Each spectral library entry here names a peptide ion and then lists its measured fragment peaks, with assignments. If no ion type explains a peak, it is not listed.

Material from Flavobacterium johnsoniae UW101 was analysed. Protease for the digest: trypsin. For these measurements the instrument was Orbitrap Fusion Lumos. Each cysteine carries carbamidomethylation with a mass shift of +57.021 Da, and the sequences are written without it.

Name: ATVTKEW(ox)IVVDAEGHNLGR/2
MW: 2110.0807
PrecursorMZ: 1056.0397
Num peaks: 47
173.091 10 b2
173.127 4 internal TV-CO
175.118 8 y1
183.112 4 internal TV-H2O
201.122 18 internal TV
212.138 11 internal TK-H2O
230.149 57 internal TK
240.133 5 internal KE-H2O
254.149 37 b3-H2O
258.143 8 internal KE
272.159 6 b3
286.138 6 internal VDA
302.170 5 internal TVT
329.216 8 internal VTK
341.180 9 internal TKE-H2O
355.196 18 b4-H2O
359.191 10 internal TKE
373.207 30 b4
427.197 4 internal EW(ox)I-H2O
445.207 8 internal EW(ox)I
459.266 13 y4
460.218 8 internal KEW(ox)
483.290 6 b5-H2O
501.300 6 b5
561.265 4 internal TKEW(ox)
596.323 9 y5
602.350 6 a6
612.333 30 b6-H2O
630.343 48 b6
653.346 40 y6
782.385 13 y7
832.417 10 b7
836.396 7 y8-NH3
853.423 96 y8
951.420 5 y9-NH3
968.450 47 y9
1044.570 4 b9
1047.530 5 precursor-NH3^2
1067.517 62 y10
1166.585 82 y11
1279.666 42 y12
1463.730 100 y13-H2O
1481.740 59 y13
1592.768 14 y14-H2O
1593.766 15 y14-NH3
1610.780 38 y14
1738.870 13 y15
Estimated confidence: probable, 90%

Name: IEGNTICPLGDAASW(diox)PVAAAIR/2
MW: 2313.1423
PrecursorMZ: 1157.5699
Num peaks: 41
169.132 3 internal PV-CO
175.118 16 y1
197.127 3 internal PV
215.138 8 a2
243.133 8 b2
255.107 7 internal GNT-H2O
273.118 9 internal GNT
283.102 3 internal EGN-H2O
288.201 3 y2
300.155 3 b3
301.112 3 internal EGN
359.238 5 y3
371.172 5 internal ICP
383.190 5 internal PLGD
402.160 5 internal EGNT
410.239 3 internal PVAAA
430.274 6 y4
454.227 5 internal PLGDA
487.247 5 a5
497.232 19 b5-H2O
498.217 4 b5-NH3
501.311 8 y5
515.243 7 b5
525.265 4 internal PLGDAA
610.315 5 b6-H2O
611.300 7 b6-NH3
697.432 31 y7
898.472 29 y8-NH3
915.498 6 y8
1002.530 21 y9
1073.567 18 y10
1144.603 49 y11
1259.626 17 y12
1316.649 41 y13
1429.734 8 y14
1508.778 6 y15-H2O
1509.764 8 y15-NH3
1526.783 100 y15
1668.800 8 y16-H2O
1686.814 44 y16
1799.899 7 y17
Estimated confidence: probable, 90%